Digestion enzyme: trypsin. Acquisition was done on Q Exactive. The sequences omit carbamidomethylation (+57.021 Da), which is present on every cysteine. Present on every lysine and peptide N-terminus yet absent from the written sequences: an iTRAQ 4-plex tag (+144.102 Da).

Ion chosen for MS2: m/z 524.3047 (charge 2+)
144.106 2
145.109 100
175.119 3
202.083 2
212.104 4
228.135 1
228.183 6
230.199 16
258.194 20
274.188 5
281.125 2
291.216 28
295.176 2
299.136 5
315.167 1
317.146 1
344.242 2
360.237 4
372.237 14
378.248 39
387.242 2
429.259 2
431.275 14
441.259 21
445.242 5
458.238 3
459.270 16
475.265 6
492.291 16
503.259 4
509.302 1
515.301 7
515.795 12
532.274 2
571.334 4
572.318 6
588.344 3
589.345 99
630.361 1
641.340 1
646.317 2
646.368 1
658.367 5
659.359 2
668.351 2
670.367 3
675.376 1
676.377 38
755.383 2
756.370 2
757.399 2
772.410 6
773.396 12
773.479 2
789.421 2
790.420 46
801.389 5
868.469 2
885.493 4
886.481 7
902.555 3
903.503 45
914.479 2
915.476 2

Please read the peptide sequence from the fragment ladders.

Converting the precursor at m/z 524.3047 (2+) to neutral mass gives 1046.595 Da.

Start at 19.018 (water plus a proton) and follow the y series from the C-terminus:
y1 291.216: +272.198 = K(+144.10)
y2 378.248: +87.032 = S
y3 492.291: +114.043 = N
y4 589.345: +97.054 = P
y5 676.377: +87.032 = S
y6 790.420: +114.043 = N
End of the y ladder to MH+: 257.18 = L/I with the terminal +144.10

b fragments, read from the N-terminus, starting with one proton (1.007):
b1 258.194: +257.187 = L/I with the terminal +144.10
b2 372.237: +114.043 = N
b3 459.270: +87.033 = S
b5 670.367: +211.097 = a gap that may be N + P (this step gives no order)
b6 757.399: +87.032 = S
From the end of the b ladder to the whole peptide (MH+, less water): 272.19 = K(+144.10)

The assignment is INSPNSK, and calculation gives its mass as 1046.596 Da. Note that the steps do not separate L from I.

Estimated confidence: 0.99
Matched peaks:
  145.109 cleaved tag
  202.083 int. NS
  212.104 int. PN
  230.199 a1
  258.194 b1
  274.188 y1-NH3
  281.125 int. NSP-H2O
  291.216 y1
  295.176 y4(2+)
  299.136 int. NSP
  344.242 a2
  360.237 y2-H2O
  372.237 b2
  378.248 y2
  431.275 a3
  441.259 b3-H2O
  459.270 b3
  475.265 y3-NH3
  492.291 y3
  515.301 precursor-H2O(2+)
  515.795 precursor-NH3(2+)
  571.334 y4-H2O
  572.318 y4-NH3
  589.345 y4
  658.367 y5-H2O
  670.367 b5
  676.377 y5
  757.399 b6
  772.410 y6-H2O
  773.396 y6-NH3
  790.420 y6